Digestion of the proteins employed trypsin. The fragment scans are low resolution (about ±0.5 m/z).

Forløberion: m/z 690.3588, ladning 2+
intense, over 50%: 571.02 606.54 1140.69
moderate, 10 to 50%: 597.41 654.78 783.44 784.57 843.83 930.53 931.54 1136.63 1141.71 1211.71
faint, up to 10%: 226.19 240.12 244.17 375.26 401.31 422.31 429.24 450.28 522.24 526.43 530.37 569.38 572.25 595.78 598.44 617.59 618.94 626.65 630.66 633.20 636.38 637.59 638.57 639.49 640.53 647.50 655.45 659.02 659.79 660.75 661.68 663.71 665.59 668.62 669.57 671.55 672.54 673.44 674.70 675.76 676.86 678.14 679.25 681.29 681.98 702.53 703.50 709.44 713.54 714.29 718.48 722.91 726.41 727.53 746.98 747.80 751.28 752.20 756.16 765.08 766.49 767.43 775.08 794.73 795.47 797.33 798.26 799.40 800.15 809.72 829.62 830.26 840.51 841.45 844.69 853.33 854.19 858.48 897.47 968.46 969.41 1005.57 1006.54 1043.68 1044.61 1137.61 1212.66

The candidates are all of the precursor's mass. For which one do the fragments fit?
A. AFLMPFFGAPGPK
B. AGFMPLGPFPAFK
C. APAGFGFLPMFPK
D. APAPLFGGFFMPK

D, peptide APAPLFGGFFMPK. Ion types: b and y; matched: 6 for A, 4 for B, 11 for C and 19 for D.

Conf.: very strong, 99%
Marked peaks:
- y(2)-H2O, 226.19
- b(3), 240.12
- y(2), 244.17
- y(3), 375.26
- a(5), 422.31
- b(5), 450.28
- a(6), 569.38
- y(10)^2, 571.02
- b(6), 597.41
- b(6) iso1, 598.44
- y(11)^2, 606.54
- b(7)-H2O, 636.38
- y(12)^2, 654.78
- prec-H2O^2, 681.29
- y(6)-NH3, 709.44
- y(6), 726.41
- y(6) iso1, 727.53
- y(7)-NH3, 766.49
- y(7), 783.44
- y(7) iso1, 784.57
- b(9)-H2O, 840.51
- b(9), 858.48
- y(8), 930.53
- y(8) iso1, 931.54
- b(10), 1005.57
- b(10) iso1, 1006.54
- y(9), 1043.68
- y(9) iso1, 1044.61
- b(11), 1136.63
- b(11) iso1, 1137.61
- y(10), 1140.69
- y(10) iso1, 1141.71
- y(11), 1211.71
- y(11) iso1, 1212.66